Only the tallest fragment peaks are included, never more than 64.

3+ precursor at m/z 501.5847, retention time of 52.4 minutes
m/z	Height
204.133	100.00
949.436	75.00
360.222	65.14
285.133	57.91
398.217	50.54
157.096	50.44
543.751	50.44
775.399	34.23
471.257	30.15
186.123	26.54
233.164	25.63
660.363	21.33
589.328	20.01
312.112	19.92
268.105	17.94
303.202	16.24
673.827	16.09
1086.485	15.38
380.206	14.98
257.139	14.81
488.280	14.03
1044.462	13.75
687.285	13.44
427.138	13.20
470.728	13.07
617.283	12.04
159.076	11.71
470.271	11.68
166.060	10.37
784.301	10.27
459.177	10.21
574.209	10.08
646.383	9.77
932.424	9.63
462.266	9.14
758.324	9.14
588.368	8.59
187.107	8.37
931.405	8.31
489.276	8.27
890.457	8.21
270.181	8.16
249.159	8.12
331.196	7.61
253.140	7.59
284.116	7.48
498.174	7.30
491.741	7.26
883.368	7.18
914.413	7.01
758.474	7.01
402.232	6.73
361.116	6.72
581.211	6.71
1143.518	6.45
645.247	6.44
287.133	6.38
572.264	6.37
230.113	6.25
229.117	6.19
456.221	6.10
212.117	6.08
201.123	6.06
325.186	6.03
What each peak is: y2 = 204.133; y3 = 303.202; y4 = 360.222; y5 = 488.280; y6 = 589.328; y7 = 660.363; y8 = 775.399; b8 = 914.413; b10 = 1143.518; b10++ = 572.264; y2-H2O = 186.123; y2-NH3 = 187.107; y5-NH3 = 471.257; int TQG = 287.133; int LFH = 398.217
Sequences that fit:
  GILFHC[Carbamidomethyl]DATQGVGK 99%
Mods: carbamidomethylation on C6
Elemental formula: C65H103N19O20S
Theoretical neutral mass: 1501.7347 Da
Error: -1.6 ppm
Backbone bonds with an ion: 7 of 13
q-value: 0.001
From protein: Cysteine desulfurase IscS (iscS, A0ABM8QWA2)
Neutral mass: 1501.732 Da
Residues the ladder does not order: G1-C6, G13-K14

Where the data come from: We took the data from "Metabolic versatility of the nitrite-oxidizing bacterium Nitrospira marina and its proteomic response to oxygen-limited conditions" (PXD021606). Sampled organism(s): Nitrospira marina Nb-295. Nitrospira marina Nb-295 genome was analysed and its physiology tested; the proteome was compared between cultures grown at atmospheric O2 (~200 µM) and O2-limiting conditions (~5.6 µM). Cells were harvested in exponential growth from replicate cultures of each treatment and analysed by shotgun proteomics with spectral counting. Sample conditions: strain: Nb-295; material: cells. Protease used: trypsin. Source instrument: Q Exactive.